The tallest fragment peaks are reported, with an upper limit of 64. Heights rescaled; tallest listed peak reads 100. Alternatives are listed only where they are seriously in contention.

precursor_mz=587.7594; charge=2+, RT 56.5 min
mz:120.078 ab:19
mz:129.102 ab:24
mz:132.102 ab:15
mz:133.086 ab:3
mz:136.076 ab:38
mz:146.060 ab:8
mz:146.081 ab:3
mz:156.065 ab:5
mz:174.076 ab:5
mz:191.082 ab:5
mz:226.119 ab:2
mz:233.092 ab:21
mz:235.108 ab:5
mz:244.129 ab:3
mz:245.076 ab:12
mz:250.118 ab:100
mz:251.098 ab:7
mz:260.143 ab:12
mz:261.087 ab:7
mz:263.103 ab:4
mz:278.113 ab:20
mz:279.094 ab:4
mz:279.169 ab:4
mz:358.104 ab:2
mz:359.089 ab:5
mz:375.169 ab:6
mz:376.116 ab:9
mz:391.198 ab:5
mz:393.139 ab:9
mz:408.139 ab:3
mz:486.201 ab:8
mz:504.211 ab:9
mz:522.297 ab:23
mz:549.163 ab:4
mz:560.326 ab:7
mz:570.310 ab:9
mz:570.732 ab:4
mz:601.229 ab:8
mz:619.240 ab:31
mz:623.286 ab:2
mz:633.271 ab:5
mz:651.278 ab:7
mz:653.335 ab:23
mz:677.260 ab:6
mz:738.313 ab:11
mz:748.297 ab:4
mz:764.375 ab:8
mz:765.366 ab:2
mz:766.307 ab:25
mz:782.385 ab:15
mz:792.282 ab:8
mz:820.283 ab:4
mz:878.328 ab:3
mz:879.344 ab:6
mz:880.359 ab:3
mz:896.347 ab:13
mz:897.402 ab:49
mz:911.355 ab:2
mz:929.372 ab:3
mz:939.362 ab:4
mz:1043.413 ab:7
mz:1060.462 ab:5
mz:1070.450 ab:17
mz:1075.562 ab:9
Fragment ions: 132.10 y1; 279.17 y2; 522.30 y4; 653.34 y5; 782.39 y6; 897.40 y7; 1060.46 y8; 278.11 b2; 393.14 b3; 896.35 b7; 1043.41 b8; 764.38 y6-18; 261.09 b2-17; 376.12 b3-17; 878.33 b7-18; 250.12 a2; 235.11 internal-DF-28; 244.13 internal-KD; 245.08 internal-DE; 260.14 internal-MK; 263.10 internal-DF; 375.17 internal-MKD; 391.20 internal-KDF; 408.14 internal-YDE; 504.21 internal-DEMK; 136.08 immonium Y
Plausible peptides:
1. NYDEMKDFI | 60%
2. NYDEMKDFL | 40%

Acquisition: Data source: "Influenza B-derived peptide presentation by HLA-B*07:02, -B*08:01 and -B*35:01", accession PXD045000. This sample is of Homo sapiens origin. The peptides were not produced by a protease digestion step. Mass spectrometer used: Q Exactive.